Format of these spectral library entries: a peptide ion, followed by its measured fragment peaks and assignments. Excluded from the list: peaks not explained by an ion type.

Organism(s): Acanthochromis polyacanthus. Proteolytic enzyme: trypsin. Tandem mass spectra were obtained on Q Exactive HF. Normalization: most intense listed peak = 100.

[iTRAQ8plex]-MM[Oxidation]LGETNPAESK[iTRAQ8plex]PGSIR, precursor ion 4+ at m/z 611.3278
(102.055, 27) [Imm-E]
(104.053, 7) [Imm-M]
(158.093, 5) [y1-NH3]
(175.119, 72) [y1]
(288.201, 5) [y2]
(305.209, 56) [whole tag]
(375.240, 5) [y3]
(432.260, 6) [y4]
(436.251, 100) [b1]
(524.824, 6) [y7++]
(529.309, 88) [y5]
(583.287, 75) [b2]
(632.373, 6) [b3-CH4SO]
(668.367, 8) [a3]
(673.390, 19) [y10++]
(753.381, 19) [b4]
(1177.669, 5) [y8]
Assignment confidence: confident

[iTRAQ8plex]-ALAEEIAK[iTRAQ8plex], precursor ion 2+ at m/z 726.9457
(305.210, 41) [whole tag]
(330.131, 2) [internal AEE]
(348.253, 11) [a1]
(376.247, 100) [b1]
(451.316, 72) [y1]
(461.339, 10) [a2]
(489.332, 41) [b2]
(522.353, 25) [y2]
(532.375, 3) [a3]
(560.369, 24) [b3]
(635.439, 13) [y3]
(689.410, 22) [b4]
(764.479, 8) [y4]
(790.457, 8) [a5]
(818.455, 38) [b5]
(893.523, 9) [y5]
(931.538, 19) [b6]
(964.556, 17) [y6]
(1002.580, 20) [b7]
(1077.641, 15) [y7]
Assignment confidence: confident

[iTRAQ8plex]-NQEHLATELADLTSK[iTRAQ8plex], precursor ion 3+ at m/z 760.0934
(101.071, 9) [Imm-Q]
(102.055, 3) [Imm-E]
(110.072, 100) [Imm-H]
(300.155, 4) [internal LAD]
(305.209, 39) [whole tag]
(344.180, 4) [internal TEL]
(407.209, 25) [b4++]
(419.252, 8) [b1]
(451.314, 61) [y1]
(463.753, 14) [b5++]
(499.270, 12) [b6++]
(538.348, 26) [y2]
(540.787, 10) [b7-H2O++]
(549.795, 3) [b7++]
(605.304, 4) [b8-H2O++]
(614.317, 15) [b8++]
(639.394, 32) [y3]
(676.355, 25) [b3]
(752.474, 13) [y4]
(763.886, 4) [b11++]
(813.416, 22) [b4]
(867.516, 18) [y5]
(926.491, 11) [b5]
(938.549, 18) [y6]
(997.541, 4) [b6]
(1051.629, 4) [y7]
(1227.612, 3) [b8]
Assignment confidence: probable